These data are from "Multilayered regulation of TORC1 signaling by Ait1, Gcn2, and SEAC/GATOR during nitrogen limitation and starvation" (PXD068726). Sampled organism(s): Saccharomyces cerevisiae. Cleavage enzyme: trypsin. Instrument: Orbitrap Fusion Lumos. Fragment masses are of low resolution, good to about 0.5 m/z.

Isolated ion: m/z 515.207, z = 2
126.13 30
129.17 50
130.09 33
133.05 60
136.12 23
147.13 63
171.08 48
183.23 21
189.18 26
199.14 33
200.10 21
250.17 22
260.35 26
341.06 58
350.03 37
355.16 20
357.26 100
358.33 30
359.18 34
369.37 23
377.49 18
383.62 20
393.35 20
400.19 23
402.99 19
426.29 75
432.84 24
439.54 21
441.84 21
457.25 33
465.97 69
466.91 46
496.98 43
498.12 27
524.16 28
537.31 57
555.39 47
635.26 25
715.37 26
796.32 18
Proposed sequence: ESC(+57.02)ES(+79.97)PLK
Reliability: 0.99
Next best: -
Modified residues: carbamidomethylation on C3 and phosphorylation on S5; Molecular formula: C38H65N10O19PS; Bonds covered: 4 of 7; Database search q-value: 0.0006; Source protein: DNA damage checkpoint protein 1 (DDC1, Q08949); Location: 409-416; Species: Saccharomyces cerevisiae; Observed mass: 1028.399 Da; Residues whose order the peaks leave open: E1-E4
Peak identities: 357.26 -> y3; 426.29 -> y4-98; 465.97 -> precursor-98^2; 147.13 -> y1; 129.17 -> y1-18; 555.39 -> y5-98; 359.18 -> b3-18; 199.14 -> b2-18; 358.33 -> y3 isotope; 524.16 -> y4; 715.37 -> y6-98; 189.18 -> a2; 260.35 -> y2; 635.26 -> y5-18; 441.84 -> y7-18^2; 796.32 -> y6-17